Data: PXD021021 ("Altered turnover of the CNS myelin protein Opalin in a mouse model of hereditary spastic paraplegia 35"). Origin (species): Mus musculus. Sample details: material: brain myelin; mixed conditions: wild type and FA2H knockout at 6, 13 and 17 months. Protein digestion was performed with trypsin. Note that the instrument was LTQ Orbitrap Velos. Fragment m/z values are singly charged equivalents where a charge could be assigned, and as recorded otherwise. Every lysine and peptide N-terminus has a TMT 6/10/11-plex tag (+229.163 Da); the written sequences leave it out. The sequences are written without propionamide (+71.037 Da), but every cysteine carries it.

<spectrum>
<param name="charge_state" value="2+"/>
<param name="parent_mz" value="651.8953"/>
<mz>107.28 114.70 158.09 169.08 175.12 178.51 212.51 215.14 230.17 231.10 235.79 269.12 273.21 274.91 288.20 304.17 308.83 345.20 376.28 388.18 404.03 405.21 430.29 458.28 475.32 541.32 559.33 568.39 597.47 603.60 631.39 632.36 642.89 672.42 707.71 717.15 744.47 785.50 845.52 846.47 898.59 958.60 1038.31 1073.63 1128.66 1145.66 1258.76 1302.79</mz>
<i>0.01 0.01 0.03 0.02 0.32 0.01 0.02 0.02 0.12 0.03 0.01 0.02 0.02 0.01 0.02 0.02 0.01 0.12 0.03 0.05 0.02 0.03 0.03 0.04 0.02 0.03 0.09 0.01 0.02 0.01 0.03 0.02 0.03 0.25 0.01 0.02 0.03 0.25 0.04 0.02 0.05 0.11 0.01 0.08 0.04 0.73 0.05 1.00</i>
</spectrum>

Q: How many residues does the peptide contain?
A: 9 amino acid residues.

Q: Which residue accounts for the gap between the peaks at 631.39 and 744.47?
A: Delta = 113.08; match: leucine or isoleucine (L/I) (residue mass 113.08).

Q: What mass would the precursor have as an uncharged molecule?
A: 1301.776 Da, found by subtracting 1.00728 from the m/z and multiplying the difference by 2.

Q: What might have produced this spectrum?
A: DLTLLITER
Posterior probability: 99%

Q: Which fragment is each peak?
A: 158.09 y1-NH3+ | 175.12 y1+ | 230.17 cleaved tag | 304.17 y2+ | 345.20 b1+ | 388.18 y3-NH3+ | 405.21 y3+ | 430.29 a2+ | 458.28 b2+ | 541.32 b3-H2O+ | 559.33 b3+ | 631.39 y5+ | 642.89 p-H2O++ | 672.42 b4+ | 744.47 y6+ | 785.50 b5+ | 845.52 y7+ | 898.59 b6+ | 958.60 y8+ | 1128.66 b8+ | 1302.79 p+

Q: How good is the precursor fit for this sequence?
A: Calculation gives m/z 651.8952, hence an error of +0.2 ppm.

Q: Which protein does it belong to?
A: Protein shisa-4 (Shisa4, Q8CA71), residues 65 to 73.

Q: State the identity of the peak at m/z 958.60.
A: m/z 958.60 corresponds to y8+, i.e. the last 8 residues (LTLLITER), charge 1+.